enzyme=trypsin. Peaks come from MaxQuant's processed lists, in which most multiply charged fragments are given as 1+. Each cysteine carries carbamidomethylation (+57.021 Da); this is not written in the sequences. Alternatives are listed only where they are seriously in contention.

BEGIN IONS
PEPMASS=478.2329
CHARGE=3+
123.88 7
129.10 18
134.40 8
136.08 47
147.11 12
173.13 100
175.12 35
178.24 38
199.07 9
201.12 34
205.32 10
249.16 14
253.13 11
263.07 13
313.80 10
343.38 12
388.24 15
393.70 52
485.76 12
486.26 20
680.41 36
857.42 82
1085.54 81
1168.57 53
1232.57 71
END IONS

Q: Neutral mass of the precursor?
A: Mass (neutral) 1431.677 Da, computed as (m/z − 1.00728) × 3.

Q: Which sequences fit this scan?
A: SLM(ox)DIAPADN(deam)GRR
ID confidence: 0.98
Other contenders: n/a

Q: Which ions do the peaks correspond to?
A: y1 +R (175.12); y3 +GR (388.24); y7(2+) (393.70); y8 +A (857.42); y9(2+) +I (485.76); y10 +D (1085.54); y11 +M(ox) (1232.57); b2 +SL (201.12); y11-64 (1168.57); a2 (173.13); internal M(ox)D (263.07)

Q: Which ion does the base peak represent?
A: The peak at m/z 173.13 belongs to a2, i.e. the first 2 residues (SL), charge 1+, minus CO.

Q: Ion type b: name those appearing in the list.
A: b2.